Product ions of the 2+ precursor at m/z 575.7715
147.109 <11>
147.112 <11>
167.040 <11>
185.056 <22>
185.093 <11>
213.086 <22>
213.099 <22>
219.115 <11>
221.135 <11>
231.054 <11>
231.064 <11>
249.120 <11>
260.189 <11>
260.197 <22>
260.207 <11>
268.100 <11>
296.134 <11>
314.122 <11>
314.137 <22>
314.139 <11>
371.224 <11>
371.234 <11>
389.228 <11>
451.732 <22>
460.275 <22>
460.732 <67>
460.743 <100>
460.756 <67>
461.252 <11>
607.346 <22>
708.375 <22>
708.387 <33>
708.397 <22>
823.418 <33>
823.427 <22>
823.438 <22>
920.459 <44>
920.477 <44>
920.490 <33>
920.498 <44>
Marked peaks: 147.11 [y1 +K]; 260.20 [y2 +L]; 460.28 [y4 +AE]; 607.35 [y5 +F]; 708.40 [y6 +T]; 823.42 [y7 +D]; 920.48 [y8 +P]; 460.74 [y8^2]; 231.06 [b2 +DD]; 371.22 [y3-H2O]; 451.73 [y8-H2O^2]; 314.14 [internal PDT]
Interpretation: DDPDTFAELK
Estimated probability: 0.99
PTMs: none
Formula: C50H75N11O20
Matched intensity: 36%
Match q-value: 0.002
Neutral mass: 1149.528 Da
Termini: one end was not made by the enzyme

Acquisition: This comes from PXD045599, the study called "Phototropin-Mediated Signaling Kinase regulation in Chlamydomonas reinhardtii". Organism: Chlamydomonas reinhardtii. Proteolysis was carried out with trypsin. Data were collected on TripleTOF 5600.